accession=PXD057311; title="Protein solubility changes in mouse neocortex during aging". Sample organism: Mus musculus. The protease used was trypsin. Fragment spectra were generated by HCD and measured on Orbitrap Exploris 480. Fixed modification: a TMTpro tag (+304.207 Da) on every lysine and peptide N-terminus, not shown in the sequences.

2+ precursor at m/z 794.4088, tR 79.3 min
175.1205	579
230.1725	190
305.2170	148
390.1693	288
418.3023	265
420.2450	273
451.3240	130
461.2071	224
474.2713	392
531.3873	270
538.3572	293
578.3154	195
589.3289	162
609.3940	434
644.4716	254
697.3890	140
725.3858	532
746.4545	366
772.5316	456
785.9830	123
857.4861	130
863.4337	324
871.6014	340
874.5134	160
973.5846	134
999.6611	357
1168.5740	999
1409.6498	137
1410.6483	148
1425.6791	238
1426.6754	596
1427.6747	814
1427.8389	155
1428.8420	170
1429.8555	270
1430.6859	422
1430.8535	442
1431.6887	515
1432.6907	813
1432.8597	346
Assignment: DASFPYEAVER (confidence 99%)
Chemical formula: C65[13C]7H107N15[15N]2O23; Theoretical neutral mass: 1586.7901 Da; Mass error: +8.1 ppm; Matched intensity: 31%; Cleavages seen: 5 of 10; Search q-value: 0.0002; Measured neutral mass: 1586.803 Da
Peak assignments:
175.1205	579 y1
230.1725	190 unknown
305.2170	148 cleaved tag
390.1693	288 internal PYE
418.3023	265 unknown
420.2450	273 b1
451.3240	130 unknown
461.2071	224 internal PYEA
474.2713	392 y4
531.3873	270 unknown
538.3572	293 unknown
578.3154	195 b3
589.3289	162 unknown
609.3940	434 unknown
644.4716	254 unknown
697.3890	140 a4
725.3858	532 b4
746.4545	366 unknown
772.5316	456 unknown
785.9830	123 unknown
857.4861	130 unknown
863.4337	324 y7
871.6014	340 unknown
874.5134	160 unknown
973.5846	134 unknown
999.6611	357 unknown
1168.5740	999 y10
1409.6498	137 unknown
1410.6483	148 unknown
1425.6791	238 unknown
1426.6754	596 unknown
1427.6747	814 unknown
1427.8389	155 unknown
1428.8420	170 unknown
1429.8555	270 unknown
1430.6859	422 unknown
1430.8535	442 unknown
1431.6887	515 unknown
1432.6907	813 unknown
1432.8597	346 unknown